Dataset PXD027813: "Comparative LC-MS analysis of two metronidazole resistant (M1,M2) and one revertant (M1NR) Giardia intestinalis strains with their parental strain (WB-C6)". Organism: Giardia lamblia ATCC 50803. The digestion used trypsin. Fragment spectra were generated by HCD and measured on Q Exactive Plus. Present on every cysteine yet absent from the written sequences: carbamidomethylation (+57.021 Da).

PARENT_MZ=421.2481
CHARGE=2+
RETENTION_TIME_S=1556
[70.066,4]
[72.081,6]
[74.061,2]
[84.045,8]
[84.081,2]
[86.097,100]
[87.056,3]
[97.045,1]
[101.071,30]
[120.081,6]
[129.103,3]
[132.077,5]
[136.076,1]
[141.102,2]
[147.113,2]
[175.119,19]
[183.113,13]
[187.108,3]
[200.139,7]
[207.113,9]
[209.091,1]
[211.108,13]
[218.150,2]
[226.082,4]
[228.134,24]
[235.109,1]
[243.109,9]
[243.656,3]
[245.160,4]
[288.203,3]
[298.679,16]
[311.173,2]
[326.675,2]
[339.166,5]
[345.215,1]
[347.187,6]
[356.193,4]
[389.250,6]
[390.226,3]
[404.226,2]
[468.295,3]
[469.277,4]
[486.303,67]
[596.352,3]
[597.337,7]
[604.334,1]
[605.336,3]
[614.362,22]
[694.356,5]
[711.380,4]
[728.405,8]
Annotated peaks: [(175.119, "y1+ +R"), (288.203, "y2+ +I"), (389.250, "y3+ +T"), (486.303, "y4+ +P"), (243.656, "y4++"), (614.362, "y5+ +Q"), (728.405, "y6+ +N"), (228.134, "b2+ +LN"), (356.193, "b3+ +Q"), (468.295, "y4-H2O+"), (469.277, "y4-NH3+"), (596.352, "y5-H2O+"), (597.337, "y5-NH3+"), (298.679, "y5-H2O++"), (711.380, "y6-NH3+"), (211.108, "b2-NH3+"), (339.166, "b3-NH3+"), (200.139, "a2+"), (243.109, "int. NQ"), (70.066, "immonium P"), (74.061, "immonium T"), (84.045, "immonium Q-NH3"), (86.097, "immonium L/I"), (87.056, "immonium N"), (101.071, "immonium Q")]
Top hit: LNQPTIR
Confidence in the match: 0.99
PTMs: none
Chemical formula: C36H64N12O11
Theoretical neutral mass: 840.4818 Da
Mass error: -0.1 ppm
Explained intensity: 80%
Bond coverage: 6 of 6
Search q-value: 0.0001
Measured neutral mass: 840.482 Da
Order not fixed by the main ion series: none